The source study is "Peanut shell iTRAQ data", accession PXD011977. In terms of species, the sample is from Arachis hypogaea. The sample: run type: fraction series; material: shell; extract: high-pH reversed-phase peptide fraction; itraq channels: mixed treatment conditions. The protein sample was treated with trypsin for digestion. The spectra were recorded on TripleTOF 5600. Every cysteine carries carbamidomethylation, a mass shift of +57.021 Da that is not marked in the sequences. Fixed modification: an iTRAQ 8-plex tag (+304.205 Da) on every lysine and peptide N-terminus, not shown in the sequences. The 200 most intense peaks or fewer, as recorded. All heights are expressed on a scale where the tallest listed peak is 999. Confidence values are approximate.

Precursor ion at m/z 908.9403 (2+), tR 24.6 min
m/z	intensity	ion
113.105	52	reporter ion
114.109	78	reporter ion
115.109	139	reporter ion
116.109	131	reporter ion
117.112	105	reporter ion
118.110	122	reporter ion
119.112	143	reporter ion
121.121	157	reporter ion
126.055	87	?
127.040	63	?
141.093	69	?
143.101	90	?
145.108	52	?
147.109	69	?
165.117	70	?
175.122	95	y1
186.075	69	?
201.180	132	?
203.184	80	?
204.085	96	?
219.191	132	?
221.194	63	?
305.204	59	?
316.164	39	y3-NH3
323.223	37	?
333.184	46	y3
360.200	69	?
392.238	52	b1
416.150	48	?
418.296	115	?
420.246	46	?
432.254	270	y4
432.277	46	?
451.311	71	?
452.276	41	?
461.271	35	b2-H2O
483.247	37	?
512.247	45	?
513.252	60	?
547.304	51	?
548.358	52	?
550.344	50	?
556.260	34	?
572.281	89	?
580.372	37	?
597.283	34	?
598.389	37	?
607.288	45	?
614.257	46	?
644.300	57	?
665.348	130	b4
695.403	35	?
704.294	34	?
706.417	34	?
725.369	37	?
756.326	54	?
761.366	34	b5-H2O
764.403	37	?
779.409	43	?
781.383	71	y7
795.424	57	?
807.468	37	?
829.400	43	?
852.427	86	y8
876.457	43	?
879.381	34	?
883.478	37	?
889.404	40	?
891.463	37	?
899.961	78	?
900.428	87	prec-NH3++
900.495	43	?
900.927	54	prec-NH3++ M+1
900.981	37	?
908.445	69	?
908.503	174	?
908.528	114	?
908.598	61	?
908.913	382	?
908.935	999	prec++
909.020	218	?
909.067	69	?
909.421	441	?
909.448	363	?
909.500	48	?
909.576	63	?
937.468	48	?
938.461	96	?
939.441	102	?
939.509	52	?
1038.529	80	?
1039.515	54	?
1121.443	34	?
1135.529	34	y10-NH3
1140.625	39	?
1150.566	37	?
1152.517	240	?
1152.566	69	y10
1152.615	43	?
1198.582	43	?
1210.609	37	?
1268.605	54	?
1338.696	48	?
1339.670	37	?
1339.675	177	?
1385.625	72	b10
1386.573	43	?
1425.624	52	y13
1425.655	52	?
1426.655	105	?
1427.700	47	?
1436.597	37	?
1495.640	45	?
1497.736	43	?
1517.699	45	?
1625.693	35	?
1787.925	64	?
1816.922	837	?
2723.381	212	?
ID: SSADNWASFDVASR
Assignment confidence: confident
PTMs: only the fixed ones; Formula: C71[13C]7H117N22[15N]O27; Precursor mass error: -1.9 ppm; Share of listed intensity explained: 29%; Backbone bonds with an ion: 7 of 13; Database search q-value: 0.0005; Taxon: Arachis hypogaea